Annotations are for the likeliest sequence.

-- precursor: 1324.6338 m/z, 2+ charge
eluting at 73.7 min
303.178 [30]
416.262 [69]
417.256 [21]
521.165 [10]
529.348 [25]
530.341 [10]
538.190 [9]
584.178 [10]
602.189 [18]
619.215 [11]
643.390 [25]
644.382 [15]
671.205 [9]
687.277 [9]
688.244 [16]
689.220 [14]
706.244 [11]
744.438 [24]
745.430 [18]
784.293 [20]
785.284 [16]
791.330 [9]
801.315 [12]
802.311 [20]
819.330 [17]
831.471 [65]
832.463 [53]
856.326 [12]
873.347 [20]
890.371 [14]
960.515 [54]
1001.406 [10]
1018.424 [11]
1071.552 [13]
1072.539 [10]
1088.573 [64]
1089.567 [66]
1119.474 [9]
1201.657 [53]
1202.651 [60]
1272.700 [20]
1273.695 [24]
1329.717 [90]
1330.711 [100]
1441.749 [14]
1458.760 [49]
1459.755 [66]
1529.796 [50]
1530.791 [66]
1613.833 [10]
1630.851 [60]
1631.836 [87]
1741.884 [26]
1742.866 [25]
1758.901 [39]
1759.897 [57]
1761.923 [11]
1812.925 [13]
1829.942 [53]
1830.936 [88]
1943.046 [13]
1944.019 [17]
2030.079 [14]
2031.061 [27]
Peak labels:
303.178,y2+
416.262,y3+
529.348,y4+
602.189,b6-NH3+
619.215,b6+
643.390,y5+
688.244,b7-H2O+
689.220,b7-NH3+
706.244,b7+
744.438,y6+
801.315,b8-H2O+
802.311,b8-NH3+
819.330,b8+
831.471,y7+
873.347,b9-NH3+
890.371,b9+
960.515,y8+
1001.406,b10-NH3+
1018.424,b10+
1071.552,y9-NH3+
1088.573,y9+
1089.567,y9+ isotope
1119.474,b11+
1201.657,y10+
1202.651,y10+ isotope
1272.700,y11+
1273.695,y11+ isotope
1329.717,y12+
1330.711,y12+ isotope
1458.760,y13+
1459.755,y13+ isotope
1529.796,y14+
1530.791,y14+ isotope
1630.851,y15+
1741.884,y16-NH3+
1758.901,y16+
1759.897,y16+ isotope
1812.925,y17-NH3+
1829.942,y17+
1830.936,y17+ isotope
Sequence: NANDGM(ox)SLAQTAEGALQESTNILQR [confident]
Modifications: oxidation on M6
Error: +0.9 ppm
Share of listed intensity explained: 77%
Measured neutral mass: 2647.253 Da

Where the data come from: Conditions of this sample: organism: Arabidopsis thaliana; strain: Columbia; material: submerged culture medium; genotype: wild type; medium: B5 liquid medium with 1% sucrose; extract: Lys-C/trypsin digest. The enzyme used for digestion was trypsin. Peptides were fragmented with HCD and the spectra were recorded on Q Exactive.